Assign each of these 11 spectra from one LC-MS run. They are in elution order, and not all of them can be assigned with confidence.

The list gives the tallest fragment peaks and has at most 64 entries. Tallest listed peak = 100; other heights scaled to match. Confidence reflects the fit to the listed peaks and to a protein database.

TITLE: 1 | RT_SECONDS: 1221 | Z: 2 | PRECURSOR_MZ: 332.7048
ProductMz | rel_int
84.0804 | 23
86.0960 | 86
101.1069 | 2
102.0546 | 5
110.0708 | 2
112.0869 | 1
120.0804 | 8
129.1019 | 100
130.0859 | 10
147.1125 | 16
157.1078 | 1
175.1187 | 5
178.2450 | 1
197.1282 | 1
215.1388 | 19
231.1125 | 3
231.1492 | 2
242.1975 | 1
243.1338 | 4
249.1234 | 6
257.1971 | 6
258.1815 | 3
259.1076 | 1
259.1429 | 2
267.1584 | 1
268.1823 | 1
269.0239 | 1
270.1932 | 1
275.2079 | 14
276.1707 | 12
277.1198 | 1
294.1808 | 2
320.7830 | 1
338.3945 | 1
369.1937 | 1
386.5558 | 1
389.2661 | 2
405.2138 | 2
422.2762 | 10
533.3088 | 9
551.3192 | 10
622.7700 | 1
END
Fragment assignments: no assignments
Interpretation: unassigned

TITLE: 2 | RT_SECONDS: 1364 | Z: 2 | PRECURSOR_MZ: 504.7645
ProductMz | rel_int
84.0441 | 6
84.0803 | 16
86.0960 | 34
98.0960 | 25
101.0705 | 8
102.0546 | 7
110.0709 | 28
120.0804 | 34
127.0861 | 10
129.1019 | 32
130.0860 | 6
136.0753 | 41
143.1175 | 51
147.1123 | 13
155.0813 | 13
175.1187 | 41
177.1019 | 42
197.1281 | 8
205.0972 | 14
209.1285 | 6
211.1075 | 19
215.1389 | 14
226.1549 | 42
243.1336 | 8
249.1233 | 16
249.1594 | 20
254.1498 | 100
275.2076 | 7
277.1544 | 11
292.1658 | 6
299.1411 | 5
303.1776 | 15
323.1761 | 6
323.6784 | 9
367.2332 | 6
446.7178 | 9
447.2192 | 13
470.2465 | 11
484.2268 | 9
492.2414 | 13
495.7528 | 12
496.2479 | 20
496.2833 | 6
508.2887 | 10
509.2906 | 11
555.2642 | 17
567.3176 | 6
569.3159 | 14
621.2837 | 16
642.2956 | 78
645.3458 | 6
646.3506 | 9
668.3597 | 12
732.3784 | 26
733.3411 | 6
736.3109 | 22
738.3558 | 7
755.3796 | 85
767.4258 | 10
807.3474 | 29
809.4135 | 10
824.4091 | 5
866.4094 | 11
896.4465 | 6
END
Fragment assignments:
y1 175.1187
y4 470.2465
y5 569.3159
y6 732.3784
b2 277.1544
a2 249.1594
p-NH3++ 496.2479
imm L/I 86.0960
imm H 110.0709
imm Y 136.0753
Interpretation: IYYVASHR
Reliability: 50%

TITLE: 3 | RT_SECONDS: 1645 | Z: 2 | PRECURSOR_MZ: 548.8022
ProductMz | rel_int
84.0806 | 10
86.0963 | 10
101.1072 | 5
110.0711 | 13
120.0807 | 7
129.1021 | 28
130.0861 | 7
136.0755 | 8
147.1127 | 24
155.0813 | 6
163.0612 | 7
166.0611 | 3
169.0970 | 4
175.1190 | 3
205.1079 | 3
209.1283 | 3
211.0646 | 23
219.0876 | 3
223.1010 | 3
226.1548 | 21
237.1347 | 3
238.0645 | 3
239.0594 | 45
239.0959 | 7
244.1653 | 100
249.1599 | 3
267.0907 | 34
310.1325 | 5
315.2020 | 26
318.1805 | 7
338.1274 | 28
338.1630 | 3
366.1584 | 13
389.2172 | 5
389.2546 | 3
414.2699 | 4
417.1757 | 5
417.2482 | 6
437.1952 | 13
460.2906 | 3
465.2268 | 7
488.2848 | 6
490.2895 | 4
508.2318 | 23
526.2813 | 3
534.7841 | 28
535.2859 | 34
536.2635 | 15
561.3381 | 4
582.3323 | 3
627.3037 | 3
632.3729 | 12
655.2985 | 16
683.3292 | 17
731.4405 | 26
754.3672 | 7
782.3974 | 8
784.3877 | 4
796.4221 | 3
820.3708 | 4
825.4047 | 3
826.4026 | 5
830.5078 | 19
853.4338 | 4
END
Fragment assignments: no assignments
Interpretation: no peptide assigned

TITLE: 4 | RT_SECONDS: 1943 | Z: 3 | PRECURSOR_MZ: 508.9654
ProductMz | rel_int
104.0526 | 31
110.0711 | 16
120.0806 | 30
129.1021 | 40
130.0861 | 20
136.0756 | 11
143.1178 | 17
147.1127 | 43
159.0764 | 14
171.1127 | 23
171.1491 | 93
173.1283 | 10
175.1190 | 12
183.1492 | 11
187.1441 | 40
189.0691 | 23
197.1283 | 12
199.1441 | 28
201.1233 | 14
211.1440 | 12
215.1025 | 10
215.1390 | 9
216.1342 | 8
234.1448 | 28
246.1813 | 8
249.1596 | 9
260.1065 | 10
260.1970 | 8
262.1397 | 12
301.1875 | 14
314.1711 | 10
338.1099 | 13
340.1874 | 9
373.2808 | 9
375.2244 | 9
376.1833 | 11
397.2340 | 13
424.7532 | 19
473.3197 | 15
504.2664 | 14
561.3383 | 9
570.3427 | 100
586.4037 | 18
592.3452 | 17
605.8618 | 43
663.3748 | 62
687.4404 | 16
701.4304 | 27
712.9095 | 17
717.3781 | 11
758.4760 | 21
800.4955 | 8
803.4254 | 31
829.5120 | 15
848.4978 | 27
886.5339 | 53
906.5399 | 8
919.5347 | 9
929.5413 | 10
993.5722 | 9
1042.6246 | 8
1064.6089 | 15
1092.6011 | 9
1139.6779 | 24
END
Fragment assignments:
y1 147.1127
y2 260.1970
y3 373.2808
y3++ 187.1441
b2++ 129.1021
y1-NH3 130.0861
imm F 120.0806
imm Y 136.0756
Interpretation: KKAYQLFESGILK
Reliability: 45%
Runners-up: LTKRHNSITDIVK [15%]
The evidence is split between these peptides.
Another precursor seems to contribute: MGAANSILIK (2+, m/z 509.29): b2 189.0691, b3 260.1065, y6 687.4404, y7 758.4760, y8 829.5120, y9 886.5339

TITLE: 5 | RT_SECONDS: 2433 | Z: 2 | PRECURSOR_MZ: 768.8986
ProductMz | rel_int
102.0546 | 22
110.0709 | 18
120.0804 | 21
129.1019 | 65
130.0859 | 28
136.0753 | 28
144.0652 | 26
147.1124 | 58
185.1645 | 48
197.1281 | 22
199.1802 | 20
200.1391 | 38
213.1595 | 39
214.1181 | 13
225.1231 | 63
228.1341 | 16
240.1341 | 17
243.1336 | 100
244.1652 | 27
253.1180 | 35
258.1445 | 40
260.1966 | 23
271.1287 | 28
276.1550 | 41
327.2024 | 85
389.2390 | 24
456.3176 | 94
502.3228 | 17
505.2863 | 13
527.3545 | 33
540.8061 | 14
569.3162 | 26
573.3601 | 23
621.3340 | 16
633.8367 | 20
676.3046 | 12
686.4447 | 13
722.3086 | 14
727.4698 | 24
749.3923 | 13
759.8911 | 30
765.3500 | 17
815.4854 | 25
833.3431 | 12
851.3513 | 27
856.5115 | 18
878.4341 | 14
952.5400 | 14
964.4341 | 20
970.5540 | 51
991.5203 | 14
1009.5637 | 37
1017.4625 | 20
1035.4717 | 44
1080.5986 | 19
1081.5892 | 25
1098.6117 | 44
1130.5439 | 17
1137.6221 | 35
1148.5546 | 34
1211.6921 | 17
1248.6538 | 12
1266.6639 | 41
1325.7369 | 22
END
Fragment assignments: no assignments
Interpretation: no peptide assigned
Several fragments fit a peptide of similar m/z: IVNIQNESLAPVIK (2+, m/z 769.45): y1 147.1124, b2 213.1595, y2 260.1966, b3 327.2024, y4 456.3176, y5 527.3545, y7 727.4698, y8 856.5115, y9 970.5540, y10 1098.6117, y11 1211.6921, y12 1325.7369

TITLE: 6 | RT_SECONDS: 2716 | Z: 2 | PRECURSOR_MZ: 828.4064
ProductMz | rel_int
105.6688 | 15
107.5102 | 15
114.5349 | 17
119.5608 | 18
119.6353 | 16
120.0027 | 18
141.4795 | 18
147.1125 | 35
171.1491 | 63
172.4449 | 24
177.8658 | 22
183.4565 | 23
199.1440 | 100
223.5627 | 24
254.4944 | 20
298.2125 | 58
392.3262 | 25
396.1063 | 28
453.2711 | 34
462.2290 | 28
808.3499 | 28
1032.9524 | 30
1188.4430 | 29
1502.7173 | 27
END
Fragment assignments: no assignments
Interpretation: unidentified

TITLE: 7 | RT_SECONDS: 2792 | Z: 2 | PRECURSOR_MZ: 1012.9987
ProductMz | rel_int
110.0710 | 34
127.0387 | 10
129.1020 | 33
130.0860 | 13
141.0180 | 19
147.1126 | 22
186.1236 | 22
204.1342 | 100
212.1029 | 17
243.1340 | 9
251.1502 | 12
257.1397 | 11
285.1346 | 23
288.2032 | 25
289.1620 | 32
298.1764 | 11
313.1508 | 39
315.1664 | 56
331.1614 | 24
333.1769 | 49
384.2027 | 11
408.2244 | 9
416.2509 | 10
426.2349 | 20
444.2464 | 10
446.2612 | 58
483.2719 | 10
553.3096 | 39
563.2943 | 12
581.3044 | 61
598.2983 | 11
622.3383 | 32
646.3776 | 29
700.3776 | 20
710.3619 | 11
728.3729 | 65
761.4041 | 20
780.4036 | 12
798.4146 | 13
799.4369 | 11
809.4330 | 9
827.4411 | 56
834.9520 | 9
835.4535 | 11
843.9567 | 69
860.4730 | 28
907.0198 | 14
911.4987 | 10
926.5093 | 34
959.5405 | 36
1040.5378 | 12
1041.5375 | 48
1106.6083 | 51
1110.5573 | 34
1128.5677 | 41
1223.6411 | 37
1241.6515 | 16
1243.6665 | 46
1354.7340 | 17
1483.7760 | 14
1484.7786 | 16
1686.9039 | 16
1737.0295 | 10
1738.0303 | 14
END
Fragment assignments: no assignments
Interpretation: unassigned

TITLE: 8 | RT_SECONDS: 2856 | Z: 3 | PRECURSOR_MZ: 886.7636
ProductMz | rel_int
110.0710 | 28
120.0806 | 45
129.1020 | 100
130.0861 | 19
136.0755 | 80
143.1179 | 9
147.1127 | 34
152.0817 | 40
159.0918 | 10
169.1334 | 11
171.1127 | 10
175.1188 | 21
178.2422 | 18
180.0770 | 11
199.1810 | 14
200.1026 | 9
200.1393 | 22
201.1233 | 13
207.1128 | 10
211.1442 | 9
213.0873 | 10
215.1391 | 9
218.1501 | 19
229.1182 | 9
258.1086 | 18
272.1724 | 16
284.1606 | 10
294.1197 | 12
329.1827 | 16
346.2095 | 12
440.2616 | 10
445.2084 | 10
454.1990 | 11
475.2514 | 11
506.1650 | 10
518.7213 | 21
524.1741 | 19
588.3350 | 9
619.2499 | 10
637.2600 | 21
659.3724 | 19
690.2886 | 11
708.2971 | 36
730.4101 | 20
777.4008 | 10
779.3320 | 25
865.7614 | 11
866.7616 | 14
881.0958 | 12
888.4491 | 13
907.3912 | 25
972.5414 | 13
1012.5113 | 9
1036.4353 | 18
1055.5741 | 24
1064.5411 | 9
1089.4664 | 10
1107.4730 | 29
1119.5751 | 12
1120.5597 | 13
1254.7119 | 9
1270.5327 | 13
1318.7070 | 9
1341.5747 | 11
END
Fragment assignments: no assignments
Interpretation: unidentified

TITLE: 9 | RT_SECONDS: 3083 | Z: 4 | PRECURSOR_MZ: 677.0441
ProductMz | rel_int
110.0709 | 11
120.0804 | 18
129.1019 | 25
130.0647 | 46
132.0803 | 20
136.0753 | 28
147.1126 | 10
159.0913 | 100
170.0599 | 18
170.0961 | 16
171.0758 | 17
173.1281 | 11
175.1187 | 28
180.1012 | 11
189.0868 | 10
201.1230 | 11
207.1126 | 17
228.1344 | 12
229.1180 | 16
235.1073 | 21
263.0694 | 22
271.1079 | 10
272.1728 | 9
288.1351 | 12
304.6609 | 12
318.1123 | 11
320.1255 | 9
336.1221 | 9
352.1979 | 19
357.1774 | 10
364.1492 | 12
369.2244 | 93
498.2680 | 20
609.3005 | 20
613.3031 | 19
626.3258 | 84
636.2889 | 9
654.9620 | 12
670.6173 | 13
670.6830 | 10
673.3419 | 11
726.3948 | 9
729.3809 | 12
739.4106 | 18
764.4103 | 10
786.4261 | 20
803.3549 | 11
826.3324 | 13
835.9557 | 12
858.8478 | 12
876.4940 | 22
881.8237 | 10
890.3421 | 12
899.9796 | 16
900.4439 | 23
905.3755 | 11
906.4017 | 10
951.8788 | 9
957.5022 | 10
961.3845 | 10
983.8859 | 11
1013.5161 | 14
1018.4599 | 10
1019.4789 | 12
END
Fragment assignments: no assignments
Interpretation: no confident match

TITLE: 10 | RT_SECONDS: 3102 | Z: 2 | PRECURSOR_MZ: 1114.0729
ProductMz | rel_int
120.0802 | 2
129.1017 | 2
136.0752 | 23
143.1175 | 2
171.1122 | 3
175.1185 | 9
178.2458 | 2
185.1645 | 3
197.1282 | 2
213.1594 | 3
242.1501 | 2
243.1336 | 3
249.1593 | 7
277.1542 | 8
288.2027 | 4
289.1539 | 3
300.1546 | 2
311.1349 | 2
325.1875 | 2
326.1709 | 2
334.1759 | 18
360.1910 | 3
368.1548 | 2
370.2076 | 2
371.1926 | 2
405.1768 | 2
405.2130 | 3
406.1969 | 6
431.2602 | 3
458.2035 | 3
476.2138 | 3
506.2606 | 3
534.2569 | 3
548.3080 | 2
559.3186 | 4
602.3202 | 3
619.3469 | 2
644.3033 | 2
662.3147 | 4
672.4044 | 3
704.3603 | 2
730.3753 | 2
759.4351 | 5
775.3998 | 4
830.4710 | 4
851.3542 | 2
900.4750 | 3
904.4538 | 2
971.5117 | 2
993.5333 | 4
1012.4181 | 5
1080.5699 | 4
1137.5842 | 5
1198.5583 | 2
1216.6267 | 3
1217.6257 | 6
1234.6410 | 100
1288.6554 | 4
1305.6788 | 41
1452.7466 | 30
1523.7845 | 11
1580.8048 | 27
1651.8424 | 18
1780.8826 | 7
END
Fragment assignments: no assignments
Interpretation: no reliable match

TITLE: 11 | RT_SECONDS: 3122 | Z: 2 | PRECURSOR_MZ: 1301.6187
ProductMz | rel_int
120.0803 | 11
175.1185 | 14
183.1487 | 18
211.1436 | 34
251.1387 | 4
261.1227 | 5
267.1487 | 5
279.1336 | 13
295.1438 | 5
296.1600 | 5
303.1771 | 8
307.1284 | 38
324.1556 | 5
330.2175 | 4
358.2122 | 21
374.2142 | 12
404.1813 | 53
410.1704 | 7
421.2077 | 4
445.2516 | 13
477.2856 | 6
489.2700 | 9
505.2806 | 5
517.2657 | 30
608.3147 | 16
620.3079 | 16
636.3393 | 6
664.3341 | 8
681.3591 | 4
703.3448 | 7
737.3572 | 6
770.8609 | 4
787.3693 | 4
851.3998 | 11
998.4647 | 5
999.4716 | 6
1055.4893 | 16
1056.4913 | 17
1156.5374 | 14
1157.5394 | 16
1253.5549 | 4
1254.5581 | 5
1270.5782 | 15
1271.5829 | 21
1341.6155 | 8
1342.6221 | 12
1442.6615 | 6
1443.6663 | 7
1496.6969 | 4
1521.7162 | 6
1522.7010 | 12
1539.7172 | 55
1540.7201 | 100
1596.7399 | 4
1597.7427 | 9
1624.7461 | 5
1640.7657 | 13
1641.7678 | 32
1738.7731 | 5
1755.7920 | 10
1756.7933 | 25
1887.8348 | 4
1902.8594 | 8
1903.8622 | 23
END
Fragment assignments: no assignments
Interpretation: unassigned

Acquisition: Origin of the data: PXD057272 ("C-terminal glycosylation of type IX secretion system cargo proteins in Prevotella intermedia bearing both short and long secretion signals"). The sample derives from Prevotella intermedia ATCC 25611 = DSM 20706. Conditions of this sample: strain: ATCC 25611; medium: brain-heart infusion and tryptic soy broth with hemin, vitamin K and cysteine; time: 24 h growth. The peptides result from digestion with trypsin. Acquisition instrument: Orbitrap Fusion Lumos.